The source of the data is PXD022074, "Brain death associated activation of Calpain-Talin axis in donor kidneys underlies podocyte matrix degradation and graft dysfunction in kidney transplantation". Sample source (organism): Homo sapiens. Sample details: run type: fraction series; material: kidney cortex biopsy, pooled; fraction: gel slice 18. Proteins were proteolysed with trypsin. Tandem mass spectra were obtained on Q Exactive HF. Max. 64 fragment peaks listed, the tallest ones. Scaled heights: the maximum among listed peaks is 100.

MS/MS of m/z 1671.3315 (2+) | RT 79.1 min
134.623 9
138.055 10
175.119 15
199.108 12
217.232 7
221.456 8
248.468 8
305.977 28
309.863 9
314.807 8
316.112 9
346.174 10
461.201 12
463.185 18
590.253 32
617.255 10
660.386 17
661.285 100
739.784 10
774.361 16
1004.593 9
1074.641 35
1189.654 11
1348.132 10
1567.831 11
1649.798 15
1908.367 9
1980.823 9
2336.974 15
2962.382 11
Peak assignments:
ion	m/z
y(1)	175.119
b(2)	199.108
internal DEA	316.112
b(3)	346.174
b(4)	461.201
internal AFDE	463.185
b(5)	590.253
y(5)	660.386
b(6)	661.285
b(7)	774.361
y(9)	1074.641
y(10)	1189.654
y(13)	1567.831
Assignment: [+26.0157]-TAFDEAIAELDTLNEDSYKDSTLIMQLLR, about even
Measured neutral mass: 3340.648 Da